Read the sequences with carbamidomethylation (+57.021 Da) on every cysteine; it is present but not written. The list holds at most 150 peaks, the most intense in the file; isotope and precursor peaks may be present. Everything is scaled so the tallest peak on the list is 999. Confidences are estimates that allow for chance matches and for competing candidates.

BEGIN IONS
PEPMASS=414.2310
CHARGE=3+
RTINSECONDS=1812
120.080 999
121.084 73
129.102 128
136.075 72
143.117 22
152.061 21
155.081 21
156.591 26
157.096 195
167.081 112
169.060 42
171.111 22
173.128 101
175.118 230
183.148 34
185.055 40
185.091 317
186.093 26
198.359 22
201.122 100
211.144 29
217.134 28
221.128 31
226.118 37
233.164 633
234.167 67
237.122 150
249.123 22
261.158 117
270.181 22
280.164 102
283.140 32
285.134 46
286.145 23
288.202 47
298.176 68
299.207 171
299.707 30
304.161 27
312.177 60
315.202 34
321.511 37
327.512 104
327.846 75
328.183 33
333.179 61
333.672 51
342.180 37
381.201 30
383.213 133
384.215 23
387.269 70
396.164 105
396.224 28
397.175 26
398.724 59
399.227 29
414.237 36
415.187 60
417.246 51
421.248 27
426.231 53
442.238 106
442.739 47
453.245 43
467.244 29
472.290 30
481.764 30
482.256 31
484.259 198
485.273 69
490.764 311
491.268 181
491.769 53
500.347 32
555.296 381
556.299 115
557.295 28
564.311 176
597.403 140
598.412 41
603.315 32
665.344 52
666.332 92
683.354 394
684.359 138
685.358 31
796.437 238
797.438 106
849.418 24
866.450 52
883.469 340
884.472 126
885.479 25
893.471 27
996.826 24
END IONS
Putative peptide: IFPSIQATAHR
Confidence in the match: confident
Next best: none
Modifications: none | Calculated monoisotopic mass: 1239.6724 Da | Precursor error: -1.0 ppm | Explained intensity: 74% | Bond coverage: 9 of 10 | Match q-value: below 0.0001 | Observed mass: 1239.671 Da
Explained peaks: 175.12 y1 +R, 312.18 y2 +H, 156.59 y2++, 383.21 y3 +A, 484.26 y4 +T, 555.30 y5 +A, 683.35 y6 +Q, 342.18 y6++, 796.44 y7 +I, 398.72 y7++, 883.47 y8 +S, 442.24 y8++, 490.76 y9++ +P, 327.51 y9+++, 261.16 b2 +IF, 665.34 y6-H2O, 666.33 y6-NH3, 333.18 y6-H2O++, 866.45 y8-NH3, 482.26 y9-NH3++, 233.16 a2, 157.10 internal PS-CO, 167.08 internal PS-H2O, 173.13 internal SI-CO, 185.09 internal PS, 201.12 internal SI, 280.16 internal PSI-H2O, 298.18 internal PSI, 426.23 internal PSIQ, 120.08 immonium F, 121.08 immonium F iso1, 186.09 internal PS iso1, 234.17 a2 iso1, 327.85 y9+++ iso1, 328.18 y9+++ iso2, 384.22 y3 iso1, 399.23 y7++ iso1, 442.74 y8++ iso1, 491.27 y9++ iso1, 491.77 y9++ iso2, 556.30 y5 iso1, 684.36 y6 iso1, 685.36 y6 iso2, 797.44 y7 iso1, 884.47 y8 iso1, 885.48 y8 iso2

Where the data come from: Species: Caenorhabditis elegans. Conditions of this sample: material: embryos; treatment: heat stress (26 °C); extract: GFP-Trap immunoprecipitation. Protease used: trypsin. Which instrument and fragmentation? Orbitrap Exploris 480 and HCD.